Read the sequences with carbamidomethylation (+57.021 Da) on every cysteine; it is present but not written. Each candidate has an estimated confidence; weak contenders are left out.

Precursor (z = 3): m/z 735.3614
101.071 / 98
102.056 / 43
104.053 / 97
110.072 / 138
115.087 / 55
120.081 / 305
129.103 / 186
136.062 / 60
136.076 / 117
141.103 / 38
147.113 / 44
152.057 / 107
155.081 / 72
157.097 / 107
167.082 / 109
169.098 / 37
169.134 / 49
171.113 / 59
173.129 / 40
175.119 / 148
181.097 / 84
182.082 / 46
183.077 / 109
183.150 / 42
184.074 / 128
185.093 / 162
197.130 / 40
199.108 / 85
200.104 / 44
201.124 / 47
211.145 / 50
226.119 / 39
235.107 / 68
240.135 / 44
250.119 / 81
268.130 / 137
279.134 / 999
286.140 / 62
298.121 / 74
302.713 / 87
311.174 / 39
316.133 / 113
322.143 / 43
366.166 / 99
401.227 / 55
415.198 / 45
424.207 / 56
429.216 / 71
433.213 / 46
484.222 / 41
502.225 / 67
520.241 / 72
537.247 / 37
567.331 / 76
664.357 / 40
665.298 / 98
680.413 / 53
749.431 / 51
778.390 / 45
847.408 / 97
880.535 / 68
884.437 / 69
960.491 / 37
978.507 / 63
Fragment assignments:
  279.134 y2+
  120.081 imm F
  185.093 PS internal
  268.130 PTS-H2O internal
  184.074 b3++
  136.076 imm Y
  316.133 PSM internal
  167.082 PS-H2O internal
  157.097 PS-CO internal
  366.166 y3+
  101.071 imm Q
  665.298 b6+
  104.053 imm M
  847.408 b8-H2O+
  199.108 PT internal
  181.097 PT-H2O internal
  567.331 b6-H3PO4+
  298.121 PSM-H2O internal
  520.241 PTSFS internal
  429.216 LPSM internal
  880.535 b9-H3PO4+
  235.107 SF internal
  978.507 b9+
  286.140 PTS internal
  171.113 VA internal
  424.207 b8-H2O++
  680.413 b7-H3PO4+
  211.145 LP internal
  201.124 IS internal
  433.213 b8++
  182.082 y1+
  778.390 b7+
  200.104 AQ internal
  322.143 SFS internal
  183.150 LP-CO internal
  173.129 IS-CO internal
  960.491 b9-H2O+
  537.247 b5+
Sequence: KAS[Phospho]VAQISLPSMLPTSFSPY, probability 90%
Modifications: phosphorylation on S3; Formula: C97H155N22O32PS; Calculated mass: 2203.0636 Da; Mass error: -0.6 ppm; Matched intensity: 69%; Protein: Geranylgeranyl pyrophosphate synthase (al-3, P24322); Position in protein: 78-97; Protein's organism: Neurospora crassa; Precursor neutral mass: 2203.062 Da

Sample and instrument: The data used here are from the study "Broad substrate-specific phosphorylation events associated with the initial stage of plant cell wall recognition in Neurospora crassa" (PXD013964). Taxon: Neurospora crassa. Protease for the digest: trypsin. Acquisition instrument: Q Exactive.